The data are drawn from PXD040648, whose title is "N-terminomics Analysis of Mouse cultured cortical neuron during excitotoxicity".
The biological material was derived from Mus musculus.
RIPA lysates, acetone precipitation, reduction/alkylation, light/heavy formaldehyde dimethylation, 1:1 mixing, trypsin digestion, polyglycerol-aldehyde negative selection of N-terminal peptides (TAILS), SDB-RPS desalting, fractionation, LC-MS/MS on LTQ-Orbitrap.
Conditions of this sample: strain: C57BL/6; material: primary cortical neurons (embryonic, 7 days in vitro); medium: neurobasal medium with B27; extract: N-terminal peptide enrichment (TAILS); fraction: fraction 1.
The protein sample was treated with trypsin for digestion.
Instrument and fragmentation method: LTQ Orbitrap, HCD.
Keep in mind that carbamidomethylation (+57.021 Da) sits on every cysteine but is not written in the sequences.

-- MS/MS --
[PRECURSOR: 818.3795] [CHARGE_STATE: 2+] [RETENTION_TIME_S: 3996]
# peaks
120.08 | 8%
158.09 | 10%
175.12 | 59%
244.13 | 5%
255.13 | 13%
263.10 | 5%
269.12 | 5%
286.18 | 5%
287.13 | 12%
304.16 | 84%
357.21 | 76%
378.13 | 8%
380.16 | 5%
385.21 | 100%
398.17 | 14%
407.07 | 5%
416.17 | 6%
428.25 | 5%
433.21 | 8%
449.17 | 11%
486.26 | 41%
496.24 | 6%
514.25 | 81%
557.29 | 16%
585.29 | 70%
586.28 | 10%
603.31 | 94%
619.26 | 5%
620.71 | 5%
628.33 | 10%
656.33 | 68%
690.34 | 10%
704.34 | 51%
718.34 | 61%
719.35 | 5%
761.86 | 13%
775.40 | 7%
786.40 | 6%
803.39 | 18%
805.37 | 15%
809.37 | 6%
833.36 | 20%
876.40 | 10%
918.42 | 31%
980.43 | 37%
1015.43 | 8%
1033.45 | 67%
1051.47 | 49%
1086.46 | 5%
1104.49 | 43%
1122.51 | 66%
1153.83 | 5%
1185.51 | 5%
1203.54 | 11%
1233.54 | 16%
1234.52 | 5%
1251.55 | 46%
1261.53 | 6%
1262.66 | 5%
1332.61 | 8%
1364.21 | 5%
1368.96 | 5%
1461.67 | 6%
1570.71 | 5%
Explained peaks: nothing assigned
Peptide call: not identified
Neutral mass: 1634.744 Da